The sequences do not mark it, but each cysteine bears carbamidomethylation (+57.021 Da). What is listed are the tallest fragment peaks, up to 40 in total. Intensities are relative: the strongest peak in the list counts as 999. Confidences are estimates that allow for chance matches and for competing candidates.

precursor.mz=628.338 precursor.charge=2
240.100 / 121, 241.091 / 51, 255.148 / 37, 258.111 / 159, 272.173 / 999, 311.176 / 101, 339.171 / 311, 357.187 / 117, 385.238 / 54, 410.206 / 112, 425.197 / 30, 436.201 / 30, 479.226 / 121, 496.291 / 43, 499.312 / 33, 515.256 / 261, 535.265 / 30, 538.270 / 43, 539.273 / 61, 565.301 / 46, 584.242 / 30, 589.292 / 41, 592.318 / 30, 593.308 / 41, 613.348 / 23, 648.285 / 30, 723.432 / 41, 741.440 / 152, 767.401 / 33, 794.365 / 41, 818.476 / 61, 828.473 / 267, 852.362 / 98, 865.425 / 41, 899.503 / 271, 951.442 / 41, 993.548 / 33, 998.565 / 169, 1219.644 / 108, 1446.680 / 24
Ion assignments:
| m/z | ion |
|---|---|
| 272.173 | y(2) |
| 741.440 | y(7) |
| 828.473 | y(8) |
| 899.503 | y(9) |
| 998.565 | y(10) |
| 258.111 | b(2) |
| 357.187 | b(3) |
| 515.256 | b(5) |
| 255.148 | y(2)-NH3 |
| 723.432 | y(7)-H2O |
| 240.100 | b(2)-H2O |
| 339.171 | b(3)-H2O |
| 410.206 | b(4)-H2O |
Peptide call: EQVASLIGADPR (prob. 0.90)
Bond coverage: 5 of 11
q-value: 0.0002
Protein: Cysteine desulfurase (XELAEV_18043950mg, A0A974BXY4)
Location: 95-106
Observed mass: 1254.661 Da

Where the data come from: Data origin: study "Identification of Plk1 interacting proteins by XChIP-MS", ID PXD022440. The sample was prepared from Xenopus laevis. Sample conditions: material: chromatin immunoprecipitate from sperm nuclei replicated in egg extract; extract: formaldehyde cross-linked chromatin immunoprecipitation, in-gel tryptic digest. Digestion was done with trypsin. Note that the instrument was TripleTOF 4600.